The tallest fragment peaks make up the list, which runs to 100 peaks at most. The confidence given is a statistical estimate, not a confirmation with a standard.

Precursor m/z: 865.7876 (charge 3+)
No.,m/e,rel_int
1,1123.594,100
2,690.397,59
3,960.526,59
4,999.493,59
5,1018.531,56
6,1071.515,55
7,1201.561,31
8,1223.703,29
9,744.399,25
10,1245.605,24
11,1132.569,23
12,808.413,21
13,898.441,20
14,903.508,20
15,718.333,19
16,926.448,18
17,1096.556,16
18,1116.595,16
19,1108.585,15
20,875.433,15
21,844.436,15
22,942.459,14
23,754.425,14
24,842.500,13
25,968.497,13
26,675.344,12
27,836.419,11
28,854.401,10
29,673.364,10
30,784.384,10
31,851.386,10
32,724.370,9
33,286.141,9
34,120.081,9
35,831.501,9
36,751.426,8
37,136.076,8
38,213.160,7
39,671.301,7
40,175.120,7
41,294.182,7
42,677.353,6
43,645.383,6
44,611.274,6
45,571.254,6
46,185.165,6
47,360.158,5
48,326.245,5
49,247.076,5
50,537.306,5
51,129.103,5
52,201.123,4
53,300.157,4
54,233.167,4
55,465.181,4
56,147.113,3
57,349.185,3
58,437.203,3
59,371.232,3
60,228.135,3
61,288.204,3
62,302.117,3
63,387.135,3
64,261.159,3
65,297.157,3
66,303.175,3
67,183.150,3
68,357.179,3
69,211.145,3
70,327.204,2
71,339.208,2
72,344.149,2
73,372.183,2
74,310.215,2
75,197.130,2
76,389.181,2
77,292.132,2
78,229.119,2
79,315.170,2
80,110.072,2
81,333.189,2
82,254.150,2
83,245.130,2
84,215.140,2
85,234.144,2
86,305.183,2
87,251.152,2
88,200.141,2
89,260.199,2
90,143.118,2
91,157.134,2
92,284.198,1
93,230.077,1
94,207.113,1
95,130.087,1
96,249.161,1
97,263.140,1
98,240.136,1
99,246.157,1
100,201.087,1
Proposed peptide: LVLLADEVYQDNVYGNVPFISAR 90%
Mods: none; Monoisotopic mass: 2594.3381 Da; Mass error: +1.1 ppm; Intensity explained: 28%; Backbone bonds with an ion: 9 of 22; Protein's organism: Toxoplasma gondii; Precursor neutral mass: 2594.341 Da; Order not shown by the fragments: L1-V2, L4-V13, N16-V17, P18-I20
Fragment annotation:
  120.081 Imm-F
  136.076 Imm-Y
  175.120 y1
  185.165 a2
  213.160 b2
  246.157 y2
  300.157 int. LAD
  326.245 b3
  333.189 y3
  344.149 int. DEV
  673.364 y6-NH3
  690.397 y6
  903.508 y8
  960.526 y9
  1123.594 y10

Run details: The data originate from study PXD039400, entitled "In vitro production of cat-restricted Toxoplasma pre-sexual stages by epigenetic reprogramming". The study covers Homo sapiens and Toxoplasma gondii RH. Experimental condition: strain: RH AP2XII-1 mAID / AP2XI-2 mAID; material: infected human foreskin fibroblast cells; genotype: AP2XII-1 and AP2XI-2 conditional double knockdown (auxin-inducible degron); treatment: indole-3-acetic acid (AP2 depletion); time: 48 h; medium: DMEM with 10% fetal bovine serum. Enzyme: trypsin. Instrument used: Q Exactive HF.